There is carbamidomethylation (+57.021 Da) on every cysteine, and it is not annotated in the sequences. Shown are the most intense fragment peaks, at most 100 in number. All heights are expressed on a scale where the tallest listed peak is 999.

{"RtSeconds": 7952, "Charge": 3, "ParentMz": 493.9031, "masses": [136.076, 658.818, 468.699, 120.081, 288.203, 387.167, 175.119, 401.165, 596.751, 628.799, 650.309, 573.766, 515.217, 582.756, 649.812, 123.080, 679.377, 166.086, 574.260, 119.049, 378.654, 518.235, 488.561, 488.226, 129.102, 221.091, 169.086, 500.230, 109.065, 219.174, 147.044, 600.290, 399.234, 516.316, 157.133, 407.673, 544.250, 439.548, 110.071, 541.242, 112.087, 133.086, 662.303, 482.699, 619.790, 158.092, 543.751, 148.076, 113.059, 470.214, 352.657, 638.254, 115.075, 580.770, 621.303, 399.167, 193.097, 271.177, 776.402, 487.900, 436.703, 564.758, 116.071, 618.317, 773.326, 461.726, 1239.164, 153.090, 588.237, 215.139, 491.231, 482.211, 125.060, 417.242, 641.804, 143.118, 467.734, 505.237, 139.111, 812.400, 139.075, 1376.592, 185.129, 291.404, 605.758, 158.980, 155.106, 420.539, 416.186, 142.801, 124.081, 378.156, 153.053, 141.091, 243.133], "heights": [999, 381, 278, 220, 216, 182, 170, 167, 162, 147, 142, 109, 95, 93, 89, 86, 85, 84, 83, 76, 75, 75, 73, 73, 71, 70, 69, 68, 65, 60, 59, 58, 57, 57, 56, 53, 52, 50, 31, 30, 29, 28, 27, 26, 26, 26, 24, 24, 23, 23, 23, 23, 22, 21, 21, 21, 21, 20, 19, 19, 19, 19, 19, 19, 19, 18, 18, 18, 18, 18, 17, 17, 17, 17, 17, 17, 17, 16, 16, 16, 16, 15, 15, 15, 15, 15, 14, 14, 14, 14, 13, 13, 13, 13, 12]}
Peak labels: no ion series assigned
Best match: no confident match
Measured neutral mass: 1478.687 Da

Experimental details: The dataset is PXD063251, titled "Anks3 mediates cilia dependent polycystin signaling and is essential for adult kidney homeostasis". Taxonomy: Mus musculus. Sample details: strain: Pkd1 flox/flox; Pax8rtTA; TetOCre; material: primary kidney cell culture; extract: anti-Anks3 immunoprecipitate, 75 kDa gel band. The enzyme used for digestion was trypsin. Instrument used: Q Exactive Plus.